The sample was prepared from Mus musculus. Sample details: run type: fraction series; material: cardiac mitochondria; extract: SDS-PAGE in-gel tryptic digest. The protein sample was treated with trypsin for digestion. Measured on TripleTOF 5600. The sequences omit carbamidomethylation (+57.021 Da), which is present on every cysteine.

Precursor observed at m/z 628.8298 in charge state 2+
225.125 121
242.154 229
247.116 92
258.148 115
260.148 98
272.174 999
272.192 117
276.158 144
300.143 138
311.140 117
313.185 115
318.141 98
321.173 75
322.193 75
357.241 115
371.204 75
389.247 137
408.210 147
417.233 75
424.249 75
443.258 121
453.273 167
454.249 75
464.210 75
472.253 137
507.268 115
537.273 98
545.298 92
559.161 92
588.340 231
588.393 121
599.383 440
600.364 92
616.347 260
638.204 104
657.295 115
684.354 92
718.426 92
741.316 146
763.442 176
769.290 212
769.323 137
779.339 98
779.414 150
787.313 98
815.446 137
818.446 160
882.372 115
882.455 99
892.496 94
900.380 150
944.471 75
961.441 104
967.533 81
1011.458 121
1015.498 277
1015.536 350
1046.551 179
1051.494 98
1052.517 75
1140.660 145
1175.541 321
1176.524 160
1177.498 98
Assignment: LQAEAQAQELR
How sure: probable, 90%
Mods: none
Theoretical neutral mass: 1255.6521 Da
Precursor mass error: -5.6 ppm
Explained intensity: 14%
From protein: FYVE and coiled-coil domain-containing protein 1 (Fyco1, Q8VDC1)
Position in protein: 685-695
Species: Mus musculus
Neutral mass: 1255.645 Da
Ion assignments:
m/z 1015.498: y9
m/z 616.347: y5
m/z 242.154: b2
m/z 815.446: y7
m/z 225.125: b2-17
m/z 313.185: b3
m/z 545.298: y4
m/z 944.471: y8